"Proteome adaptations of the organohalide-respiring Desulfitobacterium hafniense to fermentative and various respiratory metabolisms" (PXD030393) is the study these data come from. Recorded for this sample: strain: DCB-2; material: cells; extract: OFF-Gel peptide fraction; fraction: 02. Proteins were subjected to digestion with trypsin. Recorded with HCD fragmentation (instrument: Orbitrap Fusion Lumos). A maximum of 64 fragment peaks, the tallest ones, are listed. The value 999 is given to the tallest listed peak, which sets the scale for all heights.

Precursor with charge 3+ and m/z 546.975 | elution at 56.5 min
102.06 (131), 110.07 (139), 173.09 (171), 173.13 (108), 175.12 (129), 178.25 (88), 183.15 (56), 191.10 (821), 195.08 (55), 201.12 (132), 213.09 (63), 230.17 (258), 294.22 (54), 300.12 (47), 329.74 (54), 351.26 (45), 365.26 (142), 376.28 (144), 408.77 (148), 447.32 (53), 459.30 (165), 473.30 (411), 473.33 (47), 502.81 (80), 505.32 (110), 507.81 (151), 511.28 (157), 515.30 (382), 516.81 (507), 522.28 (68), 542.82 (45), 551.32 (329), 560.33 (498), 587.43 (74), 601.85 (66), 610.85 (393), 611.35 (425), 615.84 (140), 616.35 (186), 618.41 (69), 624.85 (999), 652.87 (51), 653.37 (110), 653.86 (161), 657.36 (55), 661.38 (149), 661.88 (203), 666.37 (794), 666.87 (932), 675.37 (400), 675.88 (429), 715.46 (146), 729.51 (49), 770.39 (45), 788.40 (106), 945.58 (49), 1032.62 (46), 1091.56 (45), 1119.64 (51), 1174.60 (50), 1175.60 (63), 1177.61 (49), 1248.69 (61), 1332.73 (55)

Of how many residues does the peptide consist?
12 residues.

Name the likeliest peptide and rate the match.
[TMT6plex]-K[TMT6plex]AASESSETVTA (confidence 99%)

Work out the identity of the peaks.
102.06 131 imm(E)
110.07 139 none
173.09 171 y2-H2O
173.13 108 TV-CO internal
175.12 129 none
178.25 88 none
183.15 56 none
191.10 821 y2
195.08 55 none
201.12 132 TV internal
213.09 63 none
230.17 258 whole tag
294.22 54 b1 2+
300.12 47 none
329.74 54 b2 2+
351.26 45 none
365.26 142 b3 2+
376.28 144 none
408.77 148 b4 2+
447.32 53 none
459.30 165 none
473.30 411 b5 2+
473.33 47 none
502.81 80 none
505.32 110 none
507.81 151 b6-H2O 2+
511.28 157 none
515.30 382 none
516.81 507 b6 2+
522.28 68 none
542.82 45 none
551.32 329 b7-H2O 2+
560.33 498 b7 2+
587.43 74 b1
601.85 66 none
610.85 393 none
611.35 425 none
615.84 140 b8-H2O 2+
616.35 186 b8-H2O 2+ M+1
618.41 69 none
624.85 999 b8 2+
652.87 51 none
653.37 110 none
653.86 161 none
657.36 55 none
661.38 149 none
661.88 203 none
666.37 794 b9-H2O 2+
666.87 932 b9-H2O 2+ M+1
675.37 400 b9 2+
675.88 429 b9 2+ M+1
715.46 146 none
729.51 49 b3
770.39 45 none
788.40 106 none
945.58 49 b5
1032.62 46 b6
1091.56 45 none
1119.64 51 b7
1174.60 50 none
1175.60 63 none
1177.61 49 none
1248.69 61 b8
1332.73 55 none

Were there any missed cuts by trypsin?
Number missed: 1, directly after K1.

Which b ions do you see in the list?
b1, b2, b3, b4, b5, b6, b7, b8 and b9.

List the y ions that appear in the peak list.
y2.

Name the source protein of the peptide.
Acriflavin resistance protein (Dhaf_4520, B8FWM3), residues 1032 to 1043.